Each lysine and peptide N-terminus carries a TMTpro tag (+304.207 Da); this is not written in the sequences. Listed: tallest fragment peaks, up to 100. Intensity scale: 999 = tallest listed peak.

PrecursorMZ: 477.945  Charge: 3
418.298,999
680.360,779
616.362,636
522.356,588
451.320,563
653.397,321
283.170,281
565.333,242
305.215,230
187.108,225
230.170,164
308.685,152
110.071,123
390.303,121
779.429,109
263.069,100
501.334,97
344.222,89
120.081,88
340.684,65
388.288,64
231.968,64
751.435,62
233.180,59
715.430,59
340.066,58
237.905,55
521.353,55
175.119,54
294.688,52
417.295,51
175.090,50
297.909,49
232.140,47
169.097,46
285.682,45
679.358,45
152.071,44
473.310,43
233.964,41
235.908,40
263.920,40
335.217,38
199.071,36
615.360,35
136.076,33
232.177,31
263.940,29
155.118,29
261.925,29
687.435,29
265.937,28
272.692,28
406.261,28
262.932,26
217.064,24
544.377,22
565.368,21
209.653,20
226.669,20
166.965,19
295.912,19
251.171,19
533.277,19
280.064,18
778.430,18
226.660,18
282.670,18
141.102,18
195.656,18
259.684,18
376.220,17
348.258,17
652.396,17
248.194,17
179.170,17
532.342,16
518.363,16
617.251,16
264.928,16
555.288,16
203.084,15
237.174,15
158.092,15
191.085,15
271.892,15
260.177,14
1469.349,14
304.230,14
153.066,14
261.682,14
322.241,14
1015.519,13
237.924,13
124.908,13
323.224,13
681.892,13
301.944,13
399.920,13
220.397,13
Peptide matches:
* LM[+15.9949]DVMAK | firm
Mods: oxidation on M2; Calculated mass: 1430.8122 Da; Matched intensity: 61%; Backbone bonds with an ion: 6 of 6; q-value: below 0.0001; Protein: Splicing factor 3A subunit 3 (SF3A3, Q12874); Position in protein: 18-24; Species: Homo sapiens
Ions assigned: 175.090 int(MA-CO); 203.084 int(MA); 261.682 y2 2+; 263.069 int(M[+15.9949]D); 305.215 cleaved tag; 390.303 a1; 418.298 b1; 451.320 y1; 501.334 b2-CH4SO; 522.356 y2; 565.333 b2; 616.362 b3-CH4SO; 653.397 y3; 680.360 b3; 715.430 b4-CH4SO; 751.435 a4; 779.429 b4

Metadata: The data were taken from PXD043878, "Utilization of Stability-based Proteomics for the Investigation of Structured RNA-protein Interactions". Organism of origin: Homo sapiens. The sample: strain: LNCaP; material: nuclear lysate. Cleavage enzyme: trypsin. Data were collected with HCD fragmentation on Orbitrap Exploris 480.